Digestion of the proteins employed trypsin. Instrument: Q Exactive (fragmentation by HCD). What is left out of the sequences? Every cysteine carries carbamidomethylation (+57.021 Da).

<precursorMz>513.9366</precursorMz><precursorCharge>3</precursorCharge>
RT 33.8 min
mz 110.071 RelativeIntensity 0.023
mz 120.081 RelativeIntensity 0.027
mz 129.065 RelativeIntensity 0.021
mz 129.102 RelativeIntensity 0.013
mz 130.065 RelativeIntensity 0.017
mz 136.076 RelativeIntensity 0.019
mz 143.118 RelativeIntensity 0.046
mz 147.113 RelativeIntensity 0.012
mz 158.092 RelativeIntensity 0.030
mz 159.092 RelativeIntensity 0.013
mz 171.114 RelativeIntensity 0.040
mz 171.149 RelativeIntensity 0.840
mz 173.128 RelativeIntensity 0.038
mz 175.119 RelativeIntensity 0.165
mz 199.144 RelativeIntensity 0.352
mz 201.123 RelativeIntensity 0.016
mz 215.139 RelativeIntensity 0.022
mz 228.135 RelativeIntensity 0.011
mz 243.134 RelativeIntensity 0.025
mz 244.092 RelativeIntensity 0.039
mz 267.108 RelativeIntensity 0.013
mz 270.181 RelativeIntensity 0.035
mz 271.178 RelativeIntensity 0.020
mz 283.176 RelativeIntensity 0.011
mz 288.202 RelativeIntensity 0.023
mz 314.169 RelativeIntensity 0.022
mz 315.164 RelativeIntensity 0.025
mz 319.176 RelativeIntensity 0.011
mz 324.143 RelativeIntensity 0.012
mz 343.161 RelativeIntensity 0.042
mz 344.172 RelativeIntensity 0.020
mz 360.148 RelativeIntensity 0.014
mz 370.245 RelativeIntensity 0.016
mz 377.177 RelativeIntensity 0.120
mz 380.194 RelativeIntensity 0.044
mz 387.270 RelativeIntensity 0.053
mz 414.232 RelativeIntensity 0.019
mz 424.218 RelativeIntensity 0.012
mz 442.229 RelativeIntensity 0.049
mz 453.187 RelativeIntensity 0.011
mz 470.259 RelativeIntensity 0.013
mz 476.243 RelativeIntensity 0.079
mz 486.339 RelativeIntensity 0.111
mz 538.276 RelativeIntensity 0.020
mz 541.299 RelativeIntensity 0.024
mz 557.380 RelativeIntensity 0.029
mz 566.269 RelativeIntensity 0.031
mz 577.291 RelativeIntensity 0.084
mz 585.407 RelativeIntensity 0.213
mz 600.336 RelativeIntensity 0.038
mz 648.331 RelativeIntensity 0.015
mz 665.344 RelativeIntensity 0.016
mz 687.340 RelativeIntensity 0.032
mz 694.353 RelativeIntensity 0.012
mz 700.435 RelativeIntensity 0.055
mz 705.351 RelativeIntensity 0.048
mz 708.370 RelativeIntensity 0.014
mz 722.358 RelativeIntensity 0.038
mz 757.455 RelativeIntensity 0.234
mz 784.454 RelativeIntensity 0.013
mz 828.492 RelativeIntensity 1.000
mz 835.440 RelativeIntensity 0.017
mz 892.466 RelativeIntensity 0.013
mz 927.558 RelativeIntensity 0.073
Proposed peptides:
1) IEHWVGLGATVSDR (0.99)
Mods: none; Elemental formula: C68H106N20O21; Calculated mass: 1538.7841 Da; Precursor error: +2.5 ppm; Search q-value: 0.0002; Observed mass: 1538.788 Da
Fragment assignments:
- 175.12: y1
- 377.18: y3
- 476.24: y4
- 577.29: y5
- 648.33: y6
- 705.35: y7
- 243.13: b2
- 380.19: b3
- 566.27: b4
- 665.34: b5
- 722.36: b6
- 835.44: b7
- 892.47: b8
- 158.09: y1-NH3
- 360.15: y3-NH3
- 687.34: y7-H2O
- 344.17: y7-H2O 2+
- 215.14: a2
- 538.28: a4
- 110.07: H immonium
- 159.09: W immonium